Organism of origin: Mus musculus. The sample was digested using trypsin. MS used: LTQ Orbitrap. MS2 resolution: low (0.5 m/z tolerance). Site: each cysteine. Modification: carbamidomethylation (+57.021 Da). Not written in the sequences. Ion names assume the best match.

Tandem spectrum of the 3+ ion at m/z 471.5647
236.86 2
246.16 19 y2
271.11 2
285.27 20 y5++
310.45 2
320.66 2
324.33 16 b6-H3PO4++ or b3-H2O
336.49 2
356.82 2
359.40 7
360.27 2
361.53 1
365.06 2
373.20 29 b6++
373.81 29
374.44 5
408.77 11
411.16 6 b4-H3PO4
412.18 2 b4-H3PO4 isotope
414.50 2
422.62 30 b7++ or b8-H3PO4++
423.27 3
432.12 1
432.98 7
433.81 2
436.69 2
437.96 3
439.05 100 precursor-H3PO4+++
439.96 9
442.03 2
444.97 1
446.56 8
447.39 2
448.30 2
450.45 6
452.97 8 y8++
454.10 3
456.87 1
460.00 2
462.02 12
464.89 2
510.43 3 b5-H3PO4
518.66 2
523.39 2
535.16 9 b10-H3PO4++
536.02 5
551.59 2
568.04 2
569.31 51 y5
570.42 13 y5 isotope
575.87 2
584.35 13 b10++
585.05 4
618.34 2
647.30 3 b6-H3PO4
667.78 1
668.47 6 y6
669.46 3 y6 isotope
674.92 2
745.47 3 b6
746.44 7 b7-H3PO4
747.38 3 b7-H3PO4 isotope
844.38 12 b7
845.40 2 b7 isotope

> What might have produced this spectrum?
NRAS(+79.97)VHVPPEAR
Match confidence: 99%

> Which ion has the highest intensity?
Identity of m/z 439.05: precursor-H3PO4+++ - the whole peptide after loss of phosphoric acid.

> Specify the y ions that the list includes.
y2, y5, y6 and y8.

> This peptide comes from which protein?
Fibroblast growth factor receptor substrate 2 (Frs2, Q8C180), residues 208 to 219.